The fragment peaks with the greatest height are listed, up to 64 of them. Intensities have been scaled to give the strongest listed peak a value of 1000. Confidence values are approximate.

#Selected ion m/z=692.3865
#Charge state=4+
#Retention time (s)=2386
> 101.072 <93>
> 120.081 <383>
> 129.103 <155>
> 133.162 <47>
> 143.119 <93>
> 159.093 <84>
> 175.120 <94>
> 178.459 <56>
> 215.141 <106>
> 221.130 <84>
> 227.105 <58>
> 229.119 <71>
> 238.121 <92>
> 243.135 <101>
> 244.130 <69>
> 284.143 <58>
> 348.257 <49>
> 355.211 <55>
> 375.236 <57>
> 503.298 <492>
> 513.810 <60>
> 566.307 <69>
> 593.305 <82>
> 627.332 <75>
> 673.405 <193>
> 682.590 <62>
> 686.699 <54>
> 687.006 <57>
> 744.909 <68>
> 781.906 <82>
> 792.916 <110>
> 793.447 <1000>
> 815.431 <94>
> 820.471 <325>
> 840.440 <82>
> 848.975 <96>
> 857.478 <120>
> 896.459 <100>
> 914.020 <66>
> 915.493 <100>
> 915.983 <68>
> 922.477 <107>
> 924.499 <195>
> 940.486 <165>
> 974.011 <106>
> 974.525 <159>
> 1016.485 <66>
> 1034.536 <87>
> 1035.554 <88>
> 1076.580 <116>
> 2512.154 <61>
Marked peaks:
175.12 → y1+
375.24 → y3+
503.30 → y5+
673.41 → y7+
820.47 → y8+
793.45 → y15++
857.48 → y16++
914.02 → y17++
229.12 → b2+
593.31 → b5+
940.49 → b8+
924.50 → b16++
848.98 → y16-NH3++
922.48 → b8-H2O+
1035.55 → b9-H2O+
915.49 → b16-H2O++
915.98 → b16-NH3++
215.14 → int TL
355.21 → int PTR
566.31 → int PTRPN
101.07 → Imm-Q
120.08 → Imm-F
Sequence: IDLNHVFTLQPTRPNTVFGIGALSR (high, 99%)
Formula: C125H200N36O35 | Calculated monoisotopic mass: 2765.4977 Da | Precursor error: +6.9 ppm | Bond coverage: 11 of 24 | Observed mass: 2765.517 Da | Order taken from the database: I1-D2, L3-H5, V6-T8, P11-T16, G19-I20, G21-A22, L23-S24

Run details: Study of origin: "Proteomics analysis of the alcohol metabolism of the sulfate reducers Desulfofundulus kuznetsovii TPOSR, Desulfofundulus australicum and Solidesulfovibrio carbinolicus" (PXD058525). Recorded for this sample: material: cells; genotype: wild type; treatment: electron donor: methanol; dose: 20 mM; medium: sulfate basal medium with cobalt and vitamin B12; time: mid-exponential phase. Enzymatic digestion was performed using trypsin. For these measurements the instrument was Orbitrap Exploris 480 and fragmentation was done by HCD.